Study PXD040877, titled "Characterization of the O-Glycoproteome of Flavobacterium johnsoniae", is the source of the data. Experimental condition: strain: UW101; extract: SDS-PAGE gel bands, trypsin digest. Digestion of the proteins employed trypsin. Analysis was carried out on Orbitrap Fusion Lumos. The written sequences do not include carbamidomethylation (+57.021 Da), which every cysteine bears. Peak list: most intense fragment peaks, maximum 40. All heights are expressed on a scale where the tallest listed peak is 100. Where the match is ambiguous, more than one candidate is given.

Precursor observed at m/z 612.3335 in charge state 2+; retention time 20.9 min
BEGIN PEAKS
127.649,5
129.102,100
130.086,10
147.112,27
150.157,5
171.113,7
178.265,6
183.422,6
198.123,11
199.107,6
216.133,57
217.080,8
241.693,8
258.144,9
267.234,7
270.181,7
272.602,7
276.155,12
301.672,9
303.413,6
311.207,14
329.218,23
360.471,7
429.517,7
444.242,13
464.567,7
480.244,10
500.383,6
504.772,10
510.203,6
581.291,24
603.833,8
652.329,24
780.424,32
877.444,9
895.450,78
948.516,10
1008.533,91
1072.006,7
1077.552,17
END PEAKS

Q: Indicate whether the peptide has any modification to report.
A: No, none to report.

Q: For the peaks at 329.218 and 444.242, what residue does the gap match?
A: The two peaks differ by 115.024; this matches aspartate (D), residue mass 115.027.

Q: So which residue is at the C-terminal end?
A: Lysine, written K.

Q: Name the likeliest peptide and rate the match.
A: SKIDKATGFEK (very high)

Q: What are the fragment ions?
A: 129.10: y1-H2O, 130.09: y1-NH3, 147.11: y1, 198.12: b2-H2O, 199.11: b2-NH3, 216.13: b2, 258.14: y2-H2O, 276.16: y2, 311.21: b3-H2O, 329.22: b3, 444.24: b4, 480.24: y4, 504.77: y9^2+, 581.29: y5, 652.33: y6, 780.42: y7, 877.44: y8-H2O, 895.45: y8, 948.52: b9, 1008.53: y9, 1077.55: b10

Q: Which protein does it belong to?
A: Glucosamine-6-phosphate deaminase (Fjoh_2381, A5FHB8), residues 4 to 14.